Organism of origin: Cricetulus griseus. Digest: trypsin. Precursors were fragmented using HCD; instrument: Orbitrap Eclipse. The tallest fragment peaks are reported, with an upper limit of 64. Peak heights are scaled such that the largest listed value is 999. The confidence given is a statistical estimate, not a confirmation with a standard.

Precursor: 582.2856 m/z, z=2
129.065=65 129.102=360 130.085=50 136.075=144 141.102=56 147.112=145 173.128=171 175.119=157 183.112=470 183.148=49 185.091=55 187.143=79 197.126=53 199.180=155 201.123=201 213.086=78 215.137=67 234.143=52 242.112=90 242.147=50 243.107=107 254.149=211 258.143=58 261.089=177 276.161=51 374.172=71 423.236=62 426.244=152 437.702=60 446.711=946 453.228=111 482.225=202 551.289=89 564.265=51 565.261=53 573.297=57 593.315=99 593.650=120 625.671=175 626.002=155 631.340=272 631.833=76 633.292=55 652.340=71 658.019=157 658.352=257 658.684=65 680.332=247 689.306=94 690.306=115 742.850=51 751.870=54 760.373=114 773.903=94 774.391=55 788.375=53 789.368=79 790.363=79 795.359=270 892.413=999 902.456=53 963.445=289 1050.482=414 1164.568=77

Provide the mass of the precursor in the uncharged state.
Multiplying (m/z − 1.00728) by 2 gives a neutral mass of 1162.557 Da.

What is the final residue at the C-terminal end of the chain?
Arginine [R].

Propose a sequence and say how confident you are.
ISAPDEQFTR
Confidence in the match: secure, 99%

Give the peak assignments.
175.119 -> y1, 276.161 -> y2, 423.236 -> y3, 551.289 -> y4, 680.332 -> y5, 795.359 -> y6, 892.413 -> y7, 446.711 -> y7^2, 963.445 -> y8, 482.225 -> y8^2, 1050.482 -> y9, 201.123 -> b2, 437.702 -> y7-H2O^2, 183.112 -> b2-H2O, 254.149 -> b3-H2O, 173.128 -> a2, 185.091 -> int. PD-CO, 213.086 -> int. PD

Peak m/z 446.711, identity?
The peak at m/z 446.711 comes from y7^2, that is, the last 7 residues (PDEQFTR), charge 2+.

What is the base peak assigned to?
The m/z 892.413 peak is y7, meaning the last 7 residues (PDEQFTR), charge 1+.